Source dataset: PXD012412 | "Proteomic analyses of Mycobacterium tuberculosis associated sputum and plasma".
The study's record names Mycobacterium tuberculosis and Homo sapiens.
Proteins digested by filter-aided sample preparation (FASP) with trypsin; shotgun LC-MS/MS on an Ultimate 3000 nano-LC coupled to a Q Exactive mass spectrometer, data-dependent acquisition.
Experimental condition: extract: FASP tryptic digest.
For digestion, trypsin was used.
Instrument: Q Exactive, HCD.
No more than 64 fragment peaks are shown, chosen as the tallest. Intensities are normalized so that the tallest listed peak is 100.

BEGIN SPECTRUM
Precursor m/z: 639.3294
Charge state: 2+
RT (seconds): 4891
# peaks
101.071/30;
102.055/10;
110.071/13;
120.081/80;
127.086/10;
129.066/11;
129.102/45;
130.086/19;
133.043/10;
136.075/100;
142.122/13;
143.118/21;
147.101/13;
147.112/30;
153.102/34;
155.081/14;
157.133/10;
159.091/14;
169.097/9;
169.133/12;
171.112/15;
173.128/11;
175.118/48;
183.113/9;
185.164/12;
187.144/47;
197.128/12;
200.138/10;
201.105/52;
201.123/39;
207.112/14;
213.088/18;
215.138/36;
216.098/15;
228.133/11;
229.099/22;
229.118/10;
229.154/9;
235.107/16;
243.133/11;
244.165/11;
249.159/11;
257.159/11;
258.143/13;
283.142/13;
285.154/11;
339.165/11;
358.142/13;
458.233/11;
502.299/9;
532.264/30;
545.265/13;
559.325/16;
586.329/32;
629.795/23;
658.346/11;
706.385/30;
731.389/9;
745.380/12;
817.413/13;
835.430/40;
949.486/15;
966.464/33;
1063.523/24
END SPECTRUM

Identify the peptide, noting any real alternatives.
LTPMEFGNLQK
Assignment confidence: 99%
Alternatives: -

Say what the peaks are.
101.071,imm Q
102.055,imm E
120.081,imm F
129.102,y1-H2O
130.086,y1-NH3
147.112,y1
187.144,a2
197.128,b2-H2O
215.138,b2
257.159,y2-H2O
258.143,y2-NH3
285.154,int(GNL)
358.142,int(PME)
502.299,y4
532.264,y9^2
559.325,y5
706.385,y6
817.413,y7-H2O
835.430,y7
966.464,y8
1063.523,y9

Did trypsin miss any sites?
Zero.

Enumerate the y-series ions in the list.
y1, y4, y5, y6, y7, y8 and y9.